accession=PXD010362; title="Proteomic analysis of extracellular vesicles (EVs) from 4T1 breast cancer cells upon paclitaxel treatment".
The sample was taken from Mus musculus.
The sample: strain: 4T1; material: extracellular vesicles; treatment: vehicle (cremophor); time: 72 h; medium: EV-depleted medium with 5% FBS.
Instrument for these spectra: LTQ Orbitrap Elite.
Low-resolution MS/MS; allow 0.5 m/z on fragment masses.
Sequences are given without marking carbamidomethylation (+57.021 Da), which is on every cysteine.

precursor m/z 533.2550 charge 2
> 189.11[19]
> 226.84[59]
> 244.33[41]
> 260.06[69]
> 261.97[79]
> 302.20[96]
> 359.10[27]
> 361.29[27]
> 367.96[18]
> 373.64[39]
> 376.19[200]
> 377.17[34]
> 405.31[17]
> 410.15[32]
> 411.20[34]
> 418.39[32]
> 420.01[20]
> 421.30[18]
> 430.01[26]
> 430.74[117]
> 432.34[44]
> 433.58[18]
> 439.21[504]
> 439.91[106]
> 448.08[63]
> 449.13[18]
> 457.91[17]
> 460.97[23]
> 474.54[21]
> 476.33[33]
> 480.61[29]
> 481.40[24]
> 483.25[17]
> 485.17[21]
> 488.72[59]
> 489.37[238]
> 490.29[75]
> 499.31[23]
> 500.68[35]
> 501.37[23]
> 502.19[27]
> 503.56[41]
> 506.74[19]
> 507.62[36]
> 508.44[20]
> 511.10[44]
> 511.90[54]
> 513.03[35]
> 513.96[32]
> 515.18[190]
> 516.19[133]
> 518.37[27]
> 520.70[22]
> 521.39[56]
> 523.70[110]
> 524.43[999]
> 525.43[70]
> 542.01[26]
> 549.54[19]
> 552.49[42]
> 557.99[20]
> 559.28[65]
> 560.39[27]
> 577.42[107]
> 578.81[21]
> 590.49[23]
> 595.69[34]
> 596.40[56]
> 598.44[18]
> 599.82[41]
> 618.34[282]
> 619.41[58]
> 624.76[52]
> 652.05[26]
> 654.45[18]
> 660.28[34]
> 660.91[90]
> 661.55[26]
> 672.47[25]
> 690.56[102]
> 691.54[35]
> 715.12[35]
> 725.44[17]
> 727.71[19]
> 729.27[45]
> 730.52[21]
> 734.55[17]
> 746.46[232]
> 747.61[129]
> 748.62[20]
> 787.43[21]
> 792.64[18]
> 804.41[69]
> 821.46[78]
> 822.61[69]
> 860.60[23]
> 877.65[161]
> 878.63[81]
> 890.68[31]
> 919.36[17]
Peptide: [Acetyl]-M[Oxidation]ADSSGRVGK
Estimated probability: 55%
Close rivals: something unlisted [45%]
Neutral mass: 1064.495 Da
Fragment annotation:
- y6^2, 302.20
- y7, 690.56
- y9^2, 439.21
- b3, 376.19
- y7-H2O, 672.47
- y8-H2O, 787.43
- b7-NH3, 746.46
- parent-H2O^2, 524.43
- b3 iso1, 377.17
- y7 iso1, 691.54
- b7-NH3 iso1, 747.61